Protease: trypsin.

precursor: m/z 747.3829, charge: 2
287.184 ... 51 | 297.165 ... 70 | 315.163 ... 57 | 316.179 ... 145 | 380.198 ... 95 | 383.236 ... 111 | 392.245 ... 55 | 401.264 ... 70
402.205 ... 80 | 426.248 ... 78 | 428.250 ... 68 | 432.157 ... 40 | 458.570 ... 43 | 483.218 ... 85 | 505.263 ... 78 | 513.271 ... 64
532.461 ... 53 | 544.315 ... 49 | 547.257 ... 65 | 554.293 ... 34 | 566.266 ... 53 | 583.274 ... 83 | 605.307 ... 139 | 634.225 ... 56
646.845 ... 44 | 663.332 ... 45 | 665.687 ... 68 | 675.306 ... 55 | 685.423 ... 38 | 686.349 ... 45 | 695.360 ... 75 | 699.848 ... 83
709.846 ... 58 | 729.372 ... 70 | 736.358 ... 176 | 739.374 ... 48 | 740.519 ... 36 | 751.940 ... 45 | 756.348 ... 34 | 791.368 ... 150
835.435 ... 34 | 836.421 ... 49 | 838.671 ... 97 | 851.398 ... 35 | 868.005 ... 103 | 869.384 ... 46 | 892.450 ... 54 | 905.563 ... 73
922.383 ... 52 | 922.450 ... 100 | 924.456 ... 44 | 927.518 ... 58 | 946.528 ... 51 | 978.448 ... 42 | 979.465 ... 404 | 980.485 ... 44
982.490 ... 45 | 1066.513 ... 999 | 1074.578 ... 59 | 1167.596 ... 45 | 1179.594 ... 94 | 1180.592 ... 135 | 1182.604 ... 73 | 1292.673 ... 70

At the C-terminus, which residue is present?
The residue is lysine (K).

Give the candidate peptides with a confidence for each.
{"SNLISGSVMSIEEK": "very strong"}

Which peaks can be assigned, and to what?
605.307 y5; 736.358 y6; 835.435 y7; 922.450 y8; 979.465 y9; 1066.513 y10; 1179.594 y11; 1292.673 y12; 646.845 y12(2+); 315.163 b3; 428.250 b4; 695.360 y13-NH3(2+); 554.293 b6-H2O; 1180.592 y11 13C

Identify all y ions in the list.
y5, y6, y7, y8, y9, y10, y11 and y12.

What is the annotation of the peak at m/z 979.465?
At m/z 979.465 the ion is y9, which denotes the last 9 residues (GSVMSIEEK), charge 1+.

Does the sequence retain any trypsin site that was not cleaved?
No, none.

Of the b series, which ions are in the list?
b3 and b4.